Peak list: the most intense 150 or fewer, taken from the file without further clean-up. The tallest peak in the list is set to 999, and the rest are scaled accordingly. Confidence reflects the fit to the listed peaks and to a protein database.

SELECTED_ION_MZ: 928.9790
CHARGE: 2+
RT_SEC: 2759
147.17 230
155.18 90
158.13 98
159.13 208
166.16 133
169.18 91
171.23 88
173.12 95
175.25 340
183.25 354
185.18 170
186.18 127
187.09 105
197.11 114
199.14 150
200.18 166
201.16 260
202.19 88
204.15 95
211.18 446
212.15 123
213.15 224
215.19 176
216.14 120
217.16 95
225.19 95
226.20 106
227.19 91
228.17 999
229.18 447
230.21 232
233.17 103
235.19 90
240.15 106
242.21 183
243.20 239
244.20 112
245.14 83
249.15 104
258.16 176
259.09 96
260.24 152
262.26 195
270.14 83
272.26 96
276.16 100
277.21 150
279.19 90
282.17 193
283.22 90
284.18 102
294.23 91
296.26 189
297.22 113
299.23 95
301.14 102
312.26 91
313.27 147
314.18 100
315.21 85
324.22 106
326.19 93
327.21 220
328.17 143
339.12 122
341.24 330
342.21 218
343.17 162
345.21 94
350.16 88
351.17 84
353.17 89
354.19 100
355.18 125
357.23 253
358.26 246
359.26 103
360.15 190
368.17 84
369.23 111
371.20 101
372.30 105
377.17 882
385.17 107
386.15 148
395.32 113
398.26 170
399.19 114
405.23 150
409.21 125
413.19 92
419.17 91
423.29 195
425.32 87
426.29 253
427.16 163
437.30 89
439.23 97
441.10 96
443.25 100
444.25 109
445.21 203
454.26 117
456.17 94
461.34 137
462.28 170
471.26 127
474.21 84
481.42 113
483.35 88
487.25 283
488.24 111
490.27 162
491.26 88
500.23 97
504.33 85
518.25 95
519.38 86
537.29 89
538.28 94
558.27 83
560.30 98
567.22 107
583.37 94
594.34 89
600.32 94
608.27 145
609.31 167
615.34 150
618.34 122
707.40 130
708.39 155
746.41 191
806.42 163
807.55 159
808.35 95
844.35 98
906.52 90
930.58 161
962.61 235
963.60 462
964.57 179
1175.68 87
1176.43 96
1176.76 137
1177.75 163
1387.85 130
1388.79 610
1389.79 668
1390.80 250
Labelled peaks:
175.25: y1 +R
461.34: y4 +GND
608.27: y5 +F
707.40: y6 +V
806.42: y7 +V
962.61: y9 +GV
1175.68: y11 +NV
1387.85: y13 +PD
228.17: b2 +LN
341.24: b3 +L
211.18: b2-NH3
324.22: b3-NH3
200.18: a2
313.27: a3
Top hit: LNLEPDNVGVVVFGNDR
Confidence in the match: 99%
Could also be: n/a
Chemical formula: C81H129N23O27 | Theoretical neutral mass: 1855.9428 Da | Error: +0.3 ppm | Matched intensity: 15% | Bonds covered: 10 of 16 | Protein: ATP synthase subunit alpha (409114, A0A7M7R5I4) | Protein's organism: Apis mellifera

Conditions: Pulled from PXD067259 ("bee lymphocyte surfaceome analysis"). Biological source: Apis mellifera. Enzymatic digestion was performed using trypsin. Note that the data were acquired on Orbitrap Exploris 240 with HCD fragmentation. Low-resolution MS/MS; allow 0.5 m/z on fragment masses.